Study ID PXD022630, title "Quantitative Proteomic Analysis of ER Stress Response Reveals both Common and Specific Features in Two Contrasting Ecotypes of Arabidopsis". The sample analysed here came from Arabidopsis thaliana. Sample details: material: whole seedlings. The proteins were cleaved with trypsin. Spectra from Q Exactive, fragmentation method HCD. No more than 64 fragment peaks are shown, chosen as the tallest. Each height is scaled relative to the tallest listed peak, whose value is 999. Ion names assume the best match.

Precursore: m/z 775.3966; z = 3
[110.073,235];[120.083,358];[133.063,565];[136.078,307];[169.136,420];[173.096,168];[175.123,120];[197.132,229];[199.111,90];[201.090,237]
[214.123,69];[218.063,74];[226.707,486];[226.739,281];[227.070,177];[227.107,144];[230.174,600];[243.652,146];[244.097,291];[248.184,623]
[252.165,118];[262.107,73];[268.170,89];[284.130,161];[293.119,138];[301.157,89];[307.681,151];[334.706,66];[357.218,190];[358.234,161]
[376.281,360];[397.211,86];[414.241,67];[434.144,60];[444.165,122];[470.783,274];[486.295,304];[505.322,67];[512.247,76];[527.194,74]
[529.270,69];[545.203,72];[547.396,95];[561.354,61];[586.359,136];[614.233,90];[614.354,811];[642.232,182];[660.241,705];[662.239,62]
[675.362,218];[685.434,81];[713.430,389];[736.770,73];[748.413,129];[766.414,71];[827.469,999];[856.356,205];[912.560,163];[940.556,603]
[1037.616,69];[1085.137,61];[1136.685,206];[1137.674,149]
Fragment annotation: 133.06 (y1 +N), 262.11 (y2 +E), 529.27 (y5 +PVA), 358.23 (b2 +[+229.1629]-GA), 486.30 (b3 +Q), 614.35 (b4 +Q), 713.43 (b5 +V), 827.47 (b6 +N), 940.56 (b7 +L), 1037.62 (b8 +P), 1136.69 (b9 +V), 244.10 (y2-H2O), 512.25 (y5-NH3), 586.36 (a4), 685.43 (a5), 912.56 (a7), 268.17 (int. PVA), 284.13 (int. PEG), 397.21 (int. PVAE), 434.14 (int. GC[+57.0215]TD), 444.17 (int. PEGC[+57.0215]), 545.20 (int. PEGC[+57.0215]T), 660.24 (int. PEGC[+57.0215]TD), 230.17 (cleaved tag), 1137.67 (b9 iso1)
First choice: [+229.1629]-GAQQVNLPVPEGC[+57.0215]TDPVAEN, very high
PTMs: a TMT 6/10/11-plex tag on the N-terminus and carbamidomethylation on C13 | Calculated mass: 2323.1317 Da | Mass error: +15.6 ppm | Bonds covered: 11 of 19 | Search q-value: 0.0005 | Protein: Ribulose bisphosphate carboxylase/oxygenase activase, chloroplastic (RCA, P10896) | Location: 439-458 | Taxon: Arabidopsis thaliana | Specificity: one end was not made by the enzyme | Residues whose order the peaks leave open: G1-A2, P10-D15, P16-A18